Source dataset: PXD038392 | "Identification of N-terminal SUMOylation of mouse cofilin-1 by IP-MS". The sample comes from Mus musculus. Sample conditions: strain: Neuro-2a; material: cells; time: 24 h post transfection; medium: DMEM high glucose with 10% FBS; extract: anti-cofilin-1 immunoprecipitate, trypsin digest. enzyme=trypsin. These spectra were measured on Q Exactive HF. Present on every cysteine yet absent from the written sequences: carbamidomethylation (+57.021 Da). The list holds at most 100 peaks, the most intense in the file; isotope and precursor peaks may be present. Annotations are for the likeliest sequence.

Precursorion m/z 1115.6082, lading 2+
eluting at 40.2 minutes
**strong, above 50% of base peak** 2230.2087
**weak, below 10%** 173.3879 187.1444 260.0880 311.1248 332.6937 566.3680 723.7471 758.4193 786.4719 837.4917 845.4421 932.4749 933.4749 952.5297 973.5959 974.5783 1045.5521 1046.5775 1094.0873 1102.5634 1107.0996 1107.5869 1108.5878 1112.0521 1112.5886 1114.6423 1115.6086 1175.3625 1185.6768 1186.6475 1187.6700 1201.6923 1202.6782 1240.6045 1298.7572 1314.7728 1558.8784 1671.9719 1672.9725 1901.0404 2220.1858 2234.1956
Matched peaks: 1185.6768 [y11+], 1298.7572 [y12+ +I], 1558.8784 [y14+ +M(ox)L], 1671.9719 [y15+ +I], 1901.0404 [y17+ +ND], 187.1444 [a2+], 1107.0996 [precursor-NH3++], 1115.6086 [precursor++], 2230.2087 [precursor+], 1672.9725 [y15+ 13C]
Proposed peptide: TLDNDIM(ox)LIKLSSPVTLNAR (55%)
Observed mass: 2229.202 Da